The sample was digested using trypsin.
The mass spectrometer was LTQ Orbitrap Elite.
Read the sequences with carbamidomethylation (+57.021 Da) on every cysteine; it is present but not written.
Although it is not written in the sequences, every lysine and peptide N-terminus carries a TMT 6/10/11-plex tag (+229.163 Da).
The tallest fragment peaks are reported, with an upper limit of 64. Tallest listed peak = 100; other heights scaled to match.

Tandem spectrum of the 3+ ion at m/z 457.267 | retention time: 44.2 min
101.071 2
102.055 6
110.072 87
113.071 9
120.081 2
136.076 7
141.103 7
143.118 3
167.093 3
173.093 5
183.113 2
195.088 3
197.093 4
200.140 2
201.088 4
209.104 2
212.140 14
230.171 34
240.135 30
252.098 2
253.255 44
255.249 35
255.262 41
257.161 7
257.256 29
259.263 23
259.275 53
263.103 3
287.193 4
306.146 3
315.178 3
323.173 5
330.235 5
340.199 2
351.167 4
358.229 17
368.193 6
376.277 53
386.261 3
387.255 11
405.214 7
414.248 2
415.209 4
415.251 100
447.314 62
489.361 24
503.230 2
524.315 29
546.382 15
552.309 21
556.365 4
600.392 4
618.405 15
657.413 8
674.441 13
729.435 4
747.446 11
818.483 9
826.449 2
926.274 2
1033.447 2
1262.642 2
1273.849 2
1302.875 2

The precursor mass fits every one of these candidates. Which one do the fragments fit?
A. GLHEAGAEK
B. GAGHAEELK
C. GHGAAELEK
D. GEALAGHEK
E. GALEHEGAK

Option: B; peptide: GAGHAEELK.

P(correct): 99%
Annotated peaks:
| m/z | ion |
|---|---|
| 102.055 | immonium E |
| 110.072 | immonium H |
| 230.171 | cleaved tag |
| 287.193 | b1 |
| 330.235 | a2 |
| 358.229 | b2 |
| 376.277 | y1 |
| 387.255 | a3 |
| 415.251 | b3 |
| 489.361 | y2 |
| 524.315 | a4 |
| 552.309 | b4 |
| 600.392 | y3-H2O |
| 618.405 | y3 |
| 729.435 | y4-H2O |
| 747.446 | y4 |
| 818.483 | y5 |